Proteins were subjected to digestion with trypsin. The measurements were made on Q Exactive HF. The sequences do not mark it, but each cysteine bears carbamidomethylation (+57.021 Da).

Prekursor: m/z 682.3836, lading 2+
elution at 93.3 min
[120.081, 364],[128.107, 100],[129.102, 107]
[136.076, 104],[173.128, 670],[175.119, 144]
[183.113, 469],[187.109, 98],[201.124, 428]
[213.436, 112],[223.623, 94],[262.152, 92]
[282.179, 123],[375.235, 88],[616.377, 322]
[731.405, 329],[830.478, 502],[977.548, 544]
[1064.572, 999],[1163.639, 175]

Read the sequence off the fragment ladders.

Precursor m/z = 682.3836, charge = 2+, neutral mass = 1362.753 Da.

y ions in order from the C-terminus, measured from water plus a proton (19.018):
y1 175.119: +156.101 = R
y2 262.152: +87.033 = S
y3 375.235: +113.083 = L/I
y5 616.377: +241.142 = possibly L/I + Q
y6 731.405: +115.028 = D
y7 830.478: +99.073 = V
y8 977.548: +147.070 = F
y9 1064.572: +87.024 = S
y10 1163.639: +99.067 = V
From the last y ion to the intact peptide (MH+): 200.12 = possibly L/I + S, or T + V

Together the steps give [200.12]VSFVD[241.142]LSR, with each open stretch written as its mass. L stands for leucine or isoleucine, which have the same mass.

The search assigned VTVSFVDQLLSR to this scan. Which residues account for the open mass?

200.12: VT, 200.116 by calculation
241.142: QL, 241.143 by calculation
Whole peptide: calculated 1362.751 Da, measured 1362.753.

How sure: 0.99
Assigned peaks: 175.119 y1 | 262.152 y2 | 375.235 y3 | 616.377 y5 | 731.405 y6 | 830.478 y7 | 977.548 y8 | 1064.572 y9 | 1163.639 y10 | 201.124 b2 | 183.113 b2-H2O | 282.179 b3-H2O | 173.128 a2 | 187.109 internal VS | 120.081 F immonium